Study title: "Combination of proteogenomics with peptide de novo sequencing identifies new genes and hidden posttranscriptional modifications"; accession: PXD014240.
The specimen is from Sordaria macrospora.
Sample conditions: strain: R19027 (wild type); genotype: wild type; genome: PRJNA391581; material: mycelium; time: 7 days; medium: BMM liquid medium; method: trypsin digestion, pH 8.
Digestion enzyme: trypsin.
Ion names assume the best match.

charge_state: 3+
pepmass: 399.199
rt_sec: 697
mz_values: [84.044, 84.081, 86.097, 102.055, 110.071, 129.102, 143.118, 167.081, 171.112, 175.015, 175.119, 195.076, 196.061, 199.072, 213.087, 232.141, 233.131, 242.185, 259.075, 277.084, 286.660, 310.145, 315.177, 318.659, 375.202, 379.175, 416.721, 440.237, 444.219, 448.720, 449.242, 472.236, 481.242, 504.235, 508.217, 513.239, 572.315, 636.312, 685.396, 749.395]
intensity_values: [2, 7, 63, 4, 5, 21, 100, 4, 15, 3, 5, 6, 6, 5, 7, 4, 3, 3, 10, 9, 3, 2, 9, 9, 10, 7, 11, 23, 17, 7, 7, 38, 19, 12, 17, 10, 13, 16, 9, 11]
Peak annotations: immonium E-H2O 84.044 | immonium K-NH3 84.081 | immonium L/I 86.097 | immonium E 102.055 | a(2) 143.118 | b(2) 171.112 | y(1) 175.119 | y(2) 232.141 | internal IK 242.185 | internal EM(ox)-H2O 259.075 | internal EM(ox) 277.084 | y(5)-CH4SO 2+ 286.660 | y(5)-NH3 2+ 310.145 | y(3)-CH4SO 315.177 | y(5) 2+ 318.659 | y(6) 2+ 375.202 | y(3) 379.175 | y(7)-CH4SO 2+ 416.721 | y(4)-CH4SO 444.219 | y(7) 2+ 448.720 | y(8)-CH4SO 2+ 481.242 | y(8)-H2O 2+ 504.235 | y(4) 508.217 | y(8) 2+ 513.239 | y(5)-CH4SO 572.315 | y(5) 636.312 | y(6)-CH4SO 685.396 | y(6) 749.395
Leading candidate: GLEM(ox)IKEM(ox)GR
Match confidence: confident, 99%
Elemental formula: C48H86N14O17S2 | Calculated monoisotopic mass: 1194.5737 Da | Intensity explained: 76% | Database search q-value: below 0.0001 | Protein match: Beta-lactamase-related domain-containing protein (SMACR_05655, A0A8S8ZLG5) | Organism: Sordaria macrospora | Neutral mass: 1194.575 Da | Order taken from the database: G1-L2